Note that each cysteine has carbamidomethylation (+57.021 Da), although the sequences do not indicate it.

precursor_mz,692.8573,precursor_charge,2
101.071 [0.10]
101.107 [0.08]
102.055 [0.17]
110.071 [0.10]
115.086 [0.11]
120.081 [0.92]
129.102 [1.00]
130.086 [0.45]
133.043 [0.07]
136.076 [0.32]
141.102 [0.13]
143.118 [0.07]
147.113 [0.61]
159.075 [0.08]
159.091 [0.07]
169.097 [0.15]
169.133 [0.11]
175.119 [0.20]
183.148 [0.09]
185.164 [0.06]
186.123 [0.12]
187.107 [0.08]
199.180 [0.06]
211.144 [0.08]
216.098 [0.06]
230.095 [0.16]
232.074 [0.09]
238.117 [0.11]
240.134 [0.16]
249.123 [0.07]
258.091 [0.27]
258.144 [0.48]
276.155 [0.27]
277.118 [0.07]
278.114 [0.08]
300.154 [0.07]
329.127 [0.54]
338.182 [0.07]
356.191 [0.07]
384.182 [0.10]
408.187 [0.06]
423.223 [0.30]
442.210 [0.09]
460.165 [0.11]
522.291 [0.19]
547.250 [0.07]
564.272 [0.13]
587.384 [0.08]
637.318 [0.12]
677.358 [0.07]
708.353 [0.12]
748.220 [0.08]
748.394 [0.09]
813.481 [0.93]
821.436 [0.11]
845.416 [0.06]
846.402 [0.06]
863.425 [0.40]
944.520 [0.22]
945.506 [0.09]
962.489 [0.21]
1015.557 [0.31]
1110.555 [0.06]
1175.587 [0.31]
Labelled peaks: 147.113 y1, 276.155 y2, 423.223 y3, 522.291 y4, 637.318 y5, 708.353 y6, 821.436 y7, 186.123 b2, 564.272 b5, 677.358 b6, 748.394 b7, 863.425 b8, 962.489 b9, 129.102 y1-H2O, 130.086 y1-NH3, 258.144 y2-H2O, 169.097 b2-NH3, 384.182 b4-NH3, 547.250 b5-NH3, 845.416 b8-H2O, 846.402 b8-NH3, 101.107 a1, 159.075 int GT, 216.098 int TN, 249.123 int FE-CO, 277.118 int FE, 278.114 int NY, 300.154 int LAD, 102.055 imm. E, 120.081 imm. F, 136.076 imm. Y
Sequence: KGTNYLADVFEK (0.99)
PTMs: none; Matched intensity: 58%; Order not fixed by the main ion series: K1-G2, T3-Y5

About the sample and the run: Protease for the digest: trypsin. These are HCD spectra acquired on Q Exactive HF.